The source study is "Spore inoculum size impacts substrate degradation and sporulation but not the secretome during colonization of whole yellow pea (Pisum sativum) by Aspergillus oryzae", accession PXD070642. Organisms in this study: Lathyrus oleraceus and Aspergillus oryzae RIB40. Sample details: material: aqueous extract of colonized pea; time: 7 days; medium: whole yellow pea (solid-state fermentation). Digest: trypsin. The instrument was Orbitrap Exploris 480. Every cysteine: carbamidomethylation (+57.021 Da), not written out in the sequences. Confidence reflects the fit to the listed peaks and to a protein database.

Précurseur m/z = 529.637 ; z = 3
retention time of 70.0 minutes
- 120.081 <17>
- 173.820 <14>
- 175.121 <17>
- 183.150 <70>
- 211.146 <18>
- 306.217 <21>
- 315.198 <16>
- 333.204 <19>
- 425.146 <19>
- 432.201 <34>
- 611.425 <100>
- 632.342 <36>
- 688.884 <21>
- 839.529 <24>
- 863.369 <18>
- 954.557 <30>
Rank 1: PLIDGHDDLPILIR (confidence 0.99)
PTMs: none
Share of listed intensity explained: 82%
Backbone bonds with an ion: 7 of 13
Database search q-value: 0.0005
Source protein: Dipeptidase (AO090023000428, Q2UHJ0)
Location: 24-37
Organism: Aspergillus oryzae
Marked peaks: [(175.121, "y(1)"), (183.150, "a(2)"), (211.146, "b(2)"), (306.217, "y(5)++"), (425.146, "internal DGHD"), (432.201, "b(8)++"), (611.425, "y(5)"), (632.342, "y(11)++"), (688.884, "y(12)++"), (839.529, "y(7)"), (954.557, "y(8)")]